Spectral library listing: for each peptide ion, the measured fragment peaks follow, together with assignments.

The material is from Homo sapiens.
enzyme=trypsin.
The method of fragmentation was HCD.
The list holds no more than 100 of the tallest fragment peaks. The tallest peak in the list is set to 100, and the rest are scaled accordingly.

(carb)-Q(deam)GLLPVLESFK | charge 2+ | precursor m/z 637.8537
	{101.07, 11}
	{102.06, 5} (Imm-E)
	{110.07, 5}
	{120.08, 33} (Imm-F)
	{129.07, 2}
	{129.10, 13} (y1-H2O)
	{130.05, 9}
	{130.09, 11} (y1-NH3)
	{133.09, 7}
	{136.08, 22}
	{137.10, 2}
	{137.12, 5}
	{143.12, 9} (internal GL-CO)
	{145.06, 4} (a1)
	{147.08, 6}
	{147.11, 17} (y1)
	{155.13, 4}
	{157.13, 2}
	{159.09, 4}
	{169.13, 24} (internal PV-CO)
	{171.08, 4}
	{171.11, 9} (internal GL)
	{171.15, 2}
	{173.06, 18} (b1)
	{173.13, 8}
	{175.12, 15}
	{179.08, 6}
	{183.11, 5}
	{183.15, 8} (internal LP-CO)
	{185.06, 12}
	{185.13, 11}
	{185.17, 2} (internal VL-CO)
	{197.13, 27} (internal PV)
	{198.15, 2}
	{199.15, 2}
	{199.18, 16} (internal LL-CO)
	{201.12, 6}
	{202.08, 8} (a2)
	{207.11, 4}
	{211.15, 7} (internal LP)
	{213.05, 10} (b2-NH3)
	{213.16, 2} (internal VL)
	{214.12, 7}
	{215.14, 3} (internal LE-CO)
	{217.13, 2}
	{227.10, 2}
	{227.18, 23} (internal LL)
	{228.10, 4}
	{228.13, 4}
	{229.09, 2}
	{229.12, 2}
	{229.15, 2}
	{230.08, 93} (b2)
	{243.08, 7}
	{243.13, 8} (internal LE)
	{244.17, 5}
	{260.20, 2}
	{261.16, 2}
	{263.14, 18}
	{288.20, 10}
	{294.18, 9} (y2)
	{297.15, 7}
	{310.21, 19} (internal LPV)
	{315.17, 4} (a3)
	{325.15, 4} (b3-H2O)
	{326.14, 10} (b3-NH3)
	{326.24, 7}
	{330.17, 5} (internal LES)
	{343.16, 100} (b3)
	{381.21, 20} (y3)
	{395.23, 2}
	{399.25, 2}
	{410.23, 12} (y7++)
	{411.26, 4}
	{414.22, 2}
	{439.26, 14} (internal PVLE)
	{492.24, 6} (y4-H2O)
	{508.27, 5}
	{509.27, 4}
	{510.25, 14} (y4)
	{526.29, 17}
	{539.25, 2}
	{587.32, 2}
	{623.34, 24} (y5)
	{655.34, 5}
	{670.34, 2}
	{687.36, 17}
	{688.35, 5}
	{722.41, 9} (y6)
	{740.39, 2}
	{801.44, 5} (y7-H2O)
	{809.39, 6}
	{819.46, 69} (y7)
	{850.42, 10}
	{922.49, 6}
	{932.55, 9} (y8)
	{949.48, 12}
	{1035.57, 2}
	{1045.61, 5}
	{1048.56, 6}
Assignment confidence: very strong, 99%